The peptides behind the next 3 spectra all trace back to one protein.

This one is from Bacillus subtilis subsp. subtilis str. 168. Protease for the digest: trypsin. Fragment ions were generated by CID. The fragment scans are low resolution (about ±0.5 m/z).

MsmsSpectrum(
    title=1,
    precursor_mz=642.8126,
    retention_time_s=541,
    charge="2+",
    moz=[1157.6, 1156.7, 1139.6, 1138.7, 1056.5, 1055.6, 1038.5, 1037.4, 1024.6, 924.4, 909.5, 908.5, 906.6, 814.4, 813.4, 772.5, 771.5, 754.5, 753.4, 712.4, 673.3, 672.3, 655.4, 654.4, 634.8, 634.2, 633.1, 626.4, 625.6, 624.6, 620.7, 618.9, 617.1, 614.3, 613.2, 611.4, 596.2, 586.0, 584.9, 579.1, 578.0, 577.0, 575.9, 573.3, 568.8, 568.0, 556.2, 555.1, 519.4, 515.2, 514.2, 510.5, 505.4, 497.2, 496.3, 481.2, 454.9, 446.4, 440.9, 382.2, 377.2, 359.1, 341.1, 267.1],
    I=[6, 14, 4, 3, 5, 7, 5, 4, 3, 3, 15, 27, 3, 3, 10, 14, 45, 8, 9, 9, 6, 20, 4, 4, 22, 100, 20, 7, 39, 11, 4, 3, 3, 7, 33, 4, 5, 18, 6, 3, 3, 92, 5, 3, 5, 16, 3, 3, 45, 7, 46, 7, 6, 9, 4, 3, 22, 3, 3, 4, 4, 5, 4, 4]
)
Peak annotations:
359.1: y3-H2O
377.2: y3
454.9: b8++
496.3: y4-H2O
497.2: y4-NH3
514.2: y4
515.2: y4 isotope
519.4: b9++ or y9-H2O++
568.0: b10-H2O++
573.3: b5
577.0: b10++
596.2: y5-NH3
613.2: y5
614.3: y5 isotope
634.2: prec-H2O++
654.4: b6-H2O
672.3: b6
673.3: b6 isotope
712.4: y6
753.4: b7-H2O
771.5: b7
772.5: b7 isotope
813.4: y7
814.4: y7 isotope
908.5: b8
909.5: b8 isotope
924.4: y8-NH3
1038.5: y9-NH3
1055.6: y9
1056.5: y9 isotope
1139.6: y10-NH3
1156.7: y10
1157.6: y10 isotope
Leading candidate: KTNQTVVHEDN (confidence 99%)

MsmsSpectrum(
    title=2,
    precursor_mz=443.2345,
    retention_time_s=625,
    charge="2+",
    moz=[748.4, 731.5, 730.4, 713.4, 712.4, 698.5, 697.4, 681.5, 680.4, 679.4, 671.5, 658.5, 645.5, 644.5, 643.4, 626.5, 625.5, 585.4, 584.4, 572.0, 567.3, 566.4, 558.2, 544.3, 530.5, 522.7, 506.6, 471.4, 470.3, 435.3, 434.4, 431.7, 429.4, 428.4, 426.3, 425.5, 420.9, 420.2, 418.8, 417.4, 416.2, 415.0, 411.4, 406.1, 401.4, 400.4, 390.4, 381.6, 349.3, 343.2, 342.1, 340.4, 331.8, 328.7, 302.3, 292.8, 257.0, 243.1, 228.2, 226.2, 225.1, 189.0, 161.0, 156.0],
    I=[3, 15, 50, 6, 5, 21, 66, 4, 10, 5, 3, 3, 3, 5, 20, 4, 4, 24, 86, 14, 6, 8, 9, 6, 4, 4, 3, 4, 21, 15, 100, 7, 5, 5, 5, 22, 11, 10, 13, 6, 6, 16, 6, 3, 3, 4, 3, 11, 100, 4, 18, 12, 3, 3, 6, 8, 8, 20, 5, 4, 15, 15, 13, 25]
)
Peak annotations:
156.0: y1
161.0: a2
189.0: b2
243.1: y2
292.8: y5++
302.3: b3
342.1: y3
349.3: y6++
415.0: y7++
416.2: b4
434.4: prec-H2O++
470.3: y4
471.4: y4 isotope
544.3: b5
566.4: y5-H2O
584.4: y5
585.4: y5 isotope
625.5: b6-H2O
626.5: b6-NH3
643.4: b6
644.5: b6 isotope
679.4: y6-H2O
680.4: y6-NH3
681.5: y6-NH3 isotope
697.4: y6
698.5: y6 isotope
712.4: b7-H2O
713.4: b7-NH3
730.4: b7
731.5: b7 isotope
Leading candidate: GMINKVSH (confidence 99%)

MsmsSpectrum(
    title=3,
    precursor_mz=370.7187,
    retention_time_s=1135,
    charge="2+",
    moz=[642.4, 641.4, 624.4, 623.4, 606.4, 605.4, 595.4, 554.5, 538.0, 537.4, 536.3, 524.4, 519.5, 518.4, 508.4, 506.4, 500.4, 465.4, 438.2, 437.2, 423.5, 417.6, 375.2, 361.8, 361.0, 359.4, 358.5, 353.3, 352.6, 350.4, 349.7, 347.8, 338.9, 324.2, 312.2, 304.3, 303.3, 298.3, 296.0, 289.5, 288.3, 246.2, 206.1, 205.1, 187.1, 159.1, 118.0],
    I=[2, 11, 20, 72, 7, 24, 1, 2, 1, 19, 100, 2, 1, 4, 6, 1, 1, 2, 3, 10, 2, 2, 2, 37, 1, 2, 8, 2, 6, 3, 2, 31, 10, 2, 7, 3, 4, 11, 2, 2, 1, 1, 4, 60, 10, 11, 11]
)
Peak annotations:
118.0: y1
159.1: a2
187.1: b2
205.1: y2
324.2: b3
361.8: prec-H2O++
437.2: b4
438.2: b4 isotope
518.4: b5-H2O
519.5: b5-H2O isotope
536.3: b5
537.4: b5 isotope
605.4: b6-H2O
606.4: b6-H2O isotope
623.4: b6
624.4: b6 isotope
641.4: y6
642.4: y6 isotope
Leading candidate: VSHLVSV (confidence 99%)

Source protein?
Large ribosomal subunit protein uL30 (rpmD, P19947).

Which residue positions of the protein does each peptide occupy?
KTNQTVVHEDN (30-40), GMINKVSH (45-52), VSHLVSV (50-56).

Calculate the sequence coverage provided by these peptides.
Residues covered: 23; residues in the protein: 59; coverage: 39%.